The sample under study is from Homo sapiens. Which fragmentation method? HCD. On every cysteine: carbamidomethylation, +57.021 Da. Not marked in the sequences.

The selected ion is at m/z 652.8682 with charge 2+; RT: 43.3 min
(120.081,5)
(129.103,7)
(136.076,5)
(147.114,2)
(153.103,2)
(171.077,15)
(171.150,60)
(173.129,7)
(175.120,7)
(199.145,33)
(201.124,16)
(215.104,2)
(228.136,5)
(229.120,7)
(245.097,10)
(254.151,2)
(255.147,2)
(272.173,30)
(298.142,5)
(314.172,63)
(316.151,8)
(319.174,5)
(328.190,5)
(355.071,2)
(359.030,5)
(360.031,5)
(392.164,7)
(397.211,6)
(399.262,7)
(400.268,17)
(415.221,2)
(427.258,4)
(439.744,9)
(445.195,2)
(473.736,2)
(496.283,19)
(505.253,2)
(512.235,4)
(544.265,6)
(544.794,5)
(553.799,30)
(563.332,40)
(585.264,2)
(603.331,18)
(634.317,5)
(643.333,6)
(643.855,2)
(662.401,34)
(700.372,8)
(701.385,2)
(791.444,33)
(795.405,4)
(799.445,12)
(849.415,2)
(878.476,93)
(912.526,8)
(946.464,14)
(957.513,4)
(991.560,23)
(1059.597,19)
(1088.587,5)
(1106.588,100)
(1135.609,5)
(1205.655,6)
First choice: VVDLSEVYKPR
Chance of being right: 99%
Modifications: none; Theoretical neutral mass: 1303.7136 Da; Explained intensity: 79%; Bond coverage: 10 of 10; Order not shown by the fragments: none
What each peak is:
136.076	imm. Y
171.150	a2
173.129	internal LS-CO
175.120	y1
199.145	b2
201.124	internal LS
215.104	internal VD
229.120	internal DL
255.147	y2-NH3
272.173	y2
298.142	internal DLS-H2O
314.172	b3
316.151	internal DLS
328.190	internal VDL
399.262	a4
400.268	y3
415.221	internal VDLS
427.258	b4
439.744	y7++
445.195	internal DLSE
496.283	y8++
544.794	y9-H2O++
553.799	y9++
563.332	y4
603.331	y10++
643.333	b6
643.855	precursor-H2O++
662.401	y5
791.444	y6
878.476	y7
991.560	y8
1088.587	y9-H2O
1106.588	y9
1205.655	y10